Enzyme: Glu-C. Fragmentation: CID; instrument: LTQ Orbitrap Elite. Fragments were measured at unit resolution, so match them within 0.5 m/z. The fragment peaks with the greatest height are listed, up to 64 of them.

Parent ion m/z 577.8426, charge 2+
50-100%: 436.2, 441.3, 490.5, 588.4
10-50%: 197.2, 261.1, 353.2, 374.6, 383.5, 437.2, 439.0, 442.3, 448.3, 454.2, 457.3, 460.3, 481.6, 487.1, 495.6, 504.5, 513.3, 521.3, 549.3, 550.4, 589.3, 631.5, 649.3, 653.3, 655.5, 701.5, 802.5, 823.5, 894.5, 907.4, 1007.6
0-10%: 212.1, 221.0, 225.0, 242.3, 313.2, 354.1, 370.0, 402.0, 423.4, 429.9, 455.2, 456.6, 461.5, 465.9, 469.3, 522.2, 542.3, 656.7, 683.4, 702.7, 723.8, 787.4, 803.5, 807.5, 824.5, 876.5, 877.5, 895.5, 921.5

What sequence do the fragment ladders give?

The uncharged mass of the precursor at m/z 577.8426 (2+) is 1153.671 Da.

Reading the y ions from the C-terminus, with water plus a proton (19.018) as the start:
y2 261.1: +242.1 = a gap that may be E + L/I, or K/Q + N (this step gives no order)
y4 460.3: +199.2 = a gap that may be A + K/Q (this step gives no order)
y5 588.4: +128.1 = K/Q
y6 701.5: +113.1 = L/I
y7 802.5: +101.0 = T
Between the last y ion and the whole peptide (MH+): 352.2 = residues left unassigned

Series: b; read from: N-terminus; start: a proton (1.007):
b2 225.0: +224.0 = a gap that may be H + S (this step gives no order)
b3 353.2: +128.2 = K/Q
b4 454.2: +101.0 = T
b(n) 823.5: +369.3 = residues left unassigned
b(n) 894.5: +71.0 = A
b(n) 1007.6: +113.1 = L/I
The last b ion falls 129.1 short of MH+ minus water, which corresponds to E

Between the cleavages of b 823.5 and y 460.3, by the precursor mass: 128.1 = K/Q

These steps get as far as (224.0 Da)(K/Q)TL(K/Q)(K/Q)ALE, leaving the gaps open. L stands for leucine or isoleucine, which have the same mass.

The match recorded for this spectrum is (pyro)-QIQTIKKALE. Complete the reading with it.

Gap 224.0 -> (pyro)-QI (224.116)
Its calculated mass is 1153.671 Da, and the precursor gives 1153.671.

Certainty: 99%
Assignments: b_4-H2O (436.2), y_5 (588.4), b_4 (454.2), b_3 (353.2), y_6 (701.5), b_9++ (504.5), y_7 (802.5), y_4 (460.3), b_5-H2O (549.3), y_5 M+1 (589.3), b_8 (894.5), a_2 (197.2), b_7 (823.5), y_2 (261.1), b_5-H2O M+1 (550.4), b_9 (1007.6), y_7 M+1 (803.5), b_8-H2O (876.5), b_2 (225.0), b_8 M+1 (895.5), y_8++ (465.9), y_6-H2O (683.4), b_3 M+1 (354.1), y_7++ (402.0), b_4 M+1 (455.2), b_7 M+1 (824.5)